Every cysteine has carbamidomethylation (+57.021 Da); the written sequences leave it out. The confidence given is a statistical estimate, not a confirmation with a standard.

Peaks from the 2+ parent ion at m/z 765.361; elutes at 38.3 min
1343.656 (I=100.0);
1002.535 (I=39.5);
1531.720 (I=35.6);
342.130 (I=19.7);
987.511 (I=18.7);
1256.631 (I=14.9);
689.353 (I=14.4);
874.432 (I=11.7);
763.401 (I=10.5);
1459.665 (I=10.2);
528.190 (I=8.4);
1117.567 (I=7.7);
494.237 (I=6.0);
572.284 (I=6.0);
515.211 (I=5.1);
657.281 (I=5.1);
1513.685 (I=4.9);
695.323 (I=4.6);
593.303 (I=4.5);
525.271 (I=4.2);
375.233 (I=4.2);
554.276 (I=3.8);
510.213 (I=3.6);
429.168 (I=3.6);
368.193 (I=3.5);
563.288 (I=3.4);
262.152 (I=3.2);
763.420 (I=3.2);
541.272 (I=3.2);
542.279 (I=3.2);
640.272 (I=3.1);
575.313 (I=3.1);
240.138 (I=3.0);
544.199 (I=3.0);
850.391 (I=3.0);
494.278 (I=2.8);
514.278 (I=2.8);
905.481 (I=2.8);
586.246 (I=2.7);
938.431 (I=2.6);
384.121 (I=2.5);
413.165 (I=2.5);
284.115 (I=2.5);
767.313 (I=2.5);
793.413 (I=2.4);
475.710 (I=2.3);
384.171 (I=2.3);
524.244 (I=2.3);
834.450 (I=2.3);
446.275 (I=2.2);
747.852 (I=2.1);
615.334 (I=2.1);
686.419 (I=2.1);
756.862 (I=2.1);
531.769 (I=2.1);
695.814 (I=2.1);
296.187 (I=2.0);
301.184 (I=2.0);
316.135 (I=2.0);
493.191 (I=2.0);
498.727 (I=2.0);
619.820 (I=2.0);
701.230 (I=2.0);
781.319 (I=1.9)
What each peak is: 1343.656 y13, 1002.535 y10, 342.130 int(DPE), 689.353 y6-NH3, 763.401 y7, 528.190 b5, 1117.567 y11, 494.237 y4, 593.303 y5, 905.481 y9, 413.165 b4, 767.313 b8, 834.450 y8, 756.862 precursor-NH3++
Assignment: ADPEDPAAGLVFDGR
Confidence in the match: 99%
Competing matches: none found
Monoisotopic mass: 1528.7158 Da
Intensity explained: 50%
Source protein: Feruloyl-CoA synthetase (CCNA_00395, A0A0H3C4G9)
Protein positions: 446-460
Organism: Caulobacter vibrioides
Peptide ends: one end was not made by the enzyme
Residues the ladder does not order: A1-D2, P3-E4, G9-L10, F12-R15

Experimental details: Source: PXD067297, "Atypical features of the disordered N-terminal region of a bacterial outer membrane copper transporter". The sample was taken from Caulobacter vibrioides NA1000. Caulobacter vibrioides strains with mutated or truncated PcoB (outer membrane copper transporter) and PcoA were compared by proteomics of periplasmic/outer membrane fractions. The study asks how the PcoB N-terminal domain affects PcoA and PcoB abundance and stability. Enzyme: trypsin. These spectra were measured on timsTOF Pro.